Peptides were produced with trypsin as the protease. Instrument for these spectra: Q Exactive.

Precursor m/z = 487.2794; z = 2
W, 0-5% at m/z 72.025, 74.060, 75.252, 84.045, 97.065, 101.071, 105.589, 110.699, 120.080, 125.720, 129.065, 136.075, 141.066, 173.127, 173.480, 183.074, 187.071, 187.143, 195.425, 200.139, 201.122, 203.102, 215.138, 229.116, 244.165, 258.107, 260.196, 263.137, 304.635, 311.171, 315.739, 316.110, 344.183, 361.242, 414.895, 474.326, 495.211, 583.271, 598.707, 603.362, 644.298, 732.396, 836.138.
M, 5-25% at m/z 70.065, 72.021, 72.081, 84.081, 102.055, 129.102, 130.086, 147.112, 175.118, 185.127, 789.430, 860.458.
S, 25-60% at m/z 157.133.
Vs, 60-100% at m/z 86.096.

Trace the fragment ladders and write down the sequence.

The precursor, m/z 487.2794 with charge state 2+, has neutral mass 972.544 Da.

Here is the y series, read from the C-terminus and starting from water plus a proton (19.018):
y1 147.112: +128.094 = K
y2 260.196: +113.084 = L/I
y3 361.242: +101.046 = T
y4 474.326: +113.084 = L/I
y5 603.362: +129.036 = E
y ion 789.430: +186.068 = a gap that fits W, or A + D, or E + G (order open)
y ion 860.458: +71.028 = A
Taking the last y ion from MH+ leaves 113.09 = L/I

Partial sequence: LA(186.068 Da)ELTLK. L = Leu or Ile.

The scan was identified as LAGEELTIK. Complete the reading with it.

186.068 Da is GE, whose residues add up to 186.064.
Calculated mass 972.549 Da; observed 972.544 Da.

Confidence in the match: 99%
Fragment assignments:
74.060  Imm-T
84.045  Imm-E-H2O
84.081  Imm-K-NH3
86.096  Imm-L/I
101.071  AG-CO internal
102.055  Imm-E
129.065  AG internal
129.102  y_1-H2O
130.086  y_1-NH3
147.112  y_1
157.133  a_2
185.127  b_2
187.071  GE internal
187.143  LT-CO internal
215.138  LT internal
258.107  AGE internal
260.196  y_2
316.110  GEE internal
361.242  y_3
474.326  y_4
603.362  y_5
789.430  y_7
860.458  y_8